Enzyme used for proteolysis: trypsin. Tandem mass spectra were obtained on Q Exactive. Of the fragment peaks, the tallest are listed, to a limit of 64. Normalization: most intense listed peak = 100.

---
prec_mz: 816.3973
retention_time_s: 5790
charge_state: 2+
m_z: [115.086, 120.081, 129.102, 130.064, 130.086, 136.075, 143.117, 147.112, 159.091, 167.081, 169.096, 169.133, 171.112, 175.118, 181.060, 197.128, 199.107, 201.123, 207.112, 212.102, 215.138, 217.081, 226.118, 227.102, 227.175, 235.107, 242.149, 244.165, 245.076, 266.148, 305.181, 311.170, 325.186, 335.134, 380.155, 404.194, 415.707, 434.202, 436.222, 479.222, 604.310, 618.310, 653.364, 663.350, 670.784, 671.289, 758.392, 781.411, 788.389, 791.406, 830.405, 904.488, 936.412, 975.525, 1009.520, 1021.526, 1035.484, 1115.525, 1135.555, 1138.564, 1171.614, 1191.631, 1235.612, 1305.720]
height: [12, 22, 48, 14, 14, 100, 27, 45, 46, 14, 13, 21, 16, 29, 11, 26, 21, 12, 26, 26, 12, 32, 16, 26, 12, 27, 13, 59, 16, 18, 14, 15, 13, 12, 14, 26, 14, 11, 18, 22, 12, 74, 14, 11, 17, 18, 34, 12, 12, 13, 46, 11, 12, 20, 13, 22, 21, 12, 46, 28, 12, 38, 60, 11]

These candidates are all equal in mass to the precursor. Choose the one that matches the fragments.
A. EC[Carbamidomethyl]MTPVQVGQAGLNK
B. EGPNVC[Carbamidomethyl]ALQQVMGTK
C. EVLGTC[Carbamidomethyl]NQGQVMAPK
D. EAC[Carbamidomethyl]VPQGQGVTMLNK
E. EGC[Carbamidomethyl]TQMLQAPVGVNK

Choice B (EGPNVC[Carbamidomethyl]ALQQVMGTK).

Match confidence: secure
Fragment ions:
- y1-H2O, 129.102
- y1-NH3, 130.086
- y1, 147.112
- y3, 305.181
- b4-H2O, 380.155
- y4, 436.222
- b5-H2O, 479.222
- y6, 663.350
- y7, 791.406
- y8, 904.488
- y9, 975.525
- y10, 1135.555